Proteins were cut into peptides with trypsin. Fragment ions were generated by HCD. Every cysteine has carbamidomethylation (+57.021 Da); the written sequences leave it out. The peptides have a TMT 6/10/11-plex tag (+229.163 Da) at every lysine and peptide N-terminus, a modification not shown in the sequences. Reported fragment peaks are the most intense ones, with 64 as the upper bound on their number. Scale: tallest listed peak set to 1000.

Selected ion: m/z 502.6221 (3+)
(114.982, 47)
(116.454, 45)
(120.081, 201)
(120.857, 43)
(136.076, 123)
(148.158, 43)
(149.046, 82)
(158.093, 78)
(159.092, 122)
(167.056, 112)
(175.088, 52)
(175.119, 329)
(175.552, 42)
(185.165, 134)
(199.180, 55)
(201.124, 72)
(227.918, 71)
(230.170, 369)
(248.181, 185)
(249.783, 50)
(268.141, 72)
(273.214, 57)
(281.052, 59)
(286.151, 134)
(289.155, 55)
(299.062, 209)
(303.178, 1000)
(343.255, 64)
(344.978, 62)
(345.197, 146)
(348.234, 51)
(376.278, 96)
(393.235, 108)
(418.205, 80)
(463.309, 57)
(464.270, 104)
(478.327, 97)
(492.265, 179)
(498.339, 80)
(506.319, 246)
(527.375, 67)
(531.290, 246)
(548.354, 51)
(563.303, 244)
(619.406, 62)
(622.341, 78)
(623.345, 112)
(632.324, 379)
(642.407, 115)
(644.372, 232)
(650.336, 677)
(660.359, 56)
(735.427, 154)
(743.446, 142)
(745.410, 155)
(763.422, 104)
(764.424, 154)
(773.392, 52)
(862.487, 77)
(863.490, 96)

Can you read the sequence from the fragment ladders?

The precursor at m/z 502.6221 with charge 3+ has a neutral mass of 1504.844 Da.

The y-ion series, read from the C-terminus, with a start of 19.018 (water plus a proton):
y1 175.119: +156.101 = R
y2 303.178: +128.059 = Q
y3 418.205: +115.027 = D
y4 531.290: +113.085 = L/I
y5 644.372: +113.082 = L/I
y6 743.446: +99.074 = V
Beyond the last y ion, up to the whole peptide (MH+): 762.41 = a gap of unknown composition

b series, N-terminal residue first, counted from a proton (1.007):
b1 345.197: +344.190 = D with the terminal +229.16
b2 492.265: +147.068 = F
b3 563.303: +71.038 = A
b4 650.336: +87.033 = S
b5 763.422: +113.086 = L/I
b6 862.487: +99.065 = V

With a calculated mass of 1504.845 Da, DFASIVLLDQR is the matched peptide. These steps cannot tell L from I.

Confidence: very strong
Fragment matches:
| m/z | ion |
|---|---|
| 120.081 | immonium F |
| 158.093 | y1-NH3 |
| 175.119 | y1 |
| 201.124 | SI internal |
| 230.170 | intact tag |
| 286.151 | y2-NH3 |
| 303.178 | y2 |
| 345.197 | b1 |
| 418.205 | y3 |
| 464.270 | a2 |
| 492.265 | b2 |
| 531.290 | y4 |
| 563.303 | b3 |
| 622.341 | a4 |
| 632.324 | b4-H2O |
| 644.372 | y5 |
| 650.336 | b4 |
| 735.427 | a5 |
| 743.446 | y6 |
| 745.410 | b5-H2O |
| 763.422 | b5 |
| 862.487 | b6 |